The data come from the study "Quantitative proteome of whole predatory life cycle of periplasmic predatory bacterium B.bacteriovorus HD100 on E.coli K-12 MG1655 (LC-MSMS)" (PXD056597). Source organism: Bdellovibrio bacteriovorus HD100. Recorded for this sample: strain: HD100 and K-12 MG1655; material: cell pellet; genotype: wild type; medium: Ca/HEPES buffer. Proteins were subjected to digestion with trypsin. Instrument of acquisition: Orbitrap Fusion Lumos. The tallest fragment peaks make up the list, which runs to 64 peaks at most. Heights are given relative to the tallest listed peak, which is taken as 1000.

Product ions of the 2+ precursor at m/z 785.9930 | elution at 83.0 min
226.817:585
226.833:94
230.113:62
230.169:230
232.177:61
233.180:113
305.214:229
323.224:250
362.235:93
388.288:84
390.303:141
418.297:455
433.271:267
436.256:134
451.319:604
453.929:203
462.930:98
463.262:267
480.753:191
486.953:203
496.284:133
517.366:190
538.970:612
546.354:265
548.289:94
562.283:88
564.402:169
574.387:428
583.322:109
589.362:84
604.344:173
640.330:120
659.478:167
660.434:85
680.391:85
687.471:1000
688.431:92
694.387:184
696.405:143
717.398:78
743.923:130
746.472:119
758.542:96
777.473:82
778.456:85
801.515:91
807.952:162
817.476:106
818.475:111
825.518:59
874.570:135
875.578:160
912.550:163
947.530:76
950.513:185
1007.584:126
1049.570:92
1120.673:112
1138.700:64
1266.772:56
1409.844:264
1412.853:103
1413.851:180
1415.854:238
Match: (tmtpro)-GAILSFNLK(tmtpro), 0.99
Modified residues: a TMTpro tag on the N-terminus and a TMTpro tag on K9
Calculated mass: 1569.9740 Da
Explained intensity: 21%
Backbone bonds with an ion: 7 of 8
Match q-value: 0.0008
Protein: Cysteine desulfurase (csdB, Q6MRA3)
Protein's organism: Bdellovibrio bacteriovorus
Neutral mass: 1569.971 Da
Order not shown by the fragments: F6-N7
Assigned peaks:
| m/z | ion |
|---|---|
| 451.319 | y(1)+ |
| 564.402 | y(2)+ |
| 825.518 | y(4)+ |
| 912.550 | y(5)+ |
| 1138.700 | y(7)+ |
| 362.235 | b(1)+ |
| 433.271 | b(2)+ |
| 546.354 | b(3)+ |
| 746.472 | b(5)+ |
| 1007.584 | b(7)+ |
| 1120.673 | b(8)+ |
| 660.434 | y(3)-H2O+ |
| 777.473 | prec-NH3++ |
| 305.214 | whole tag |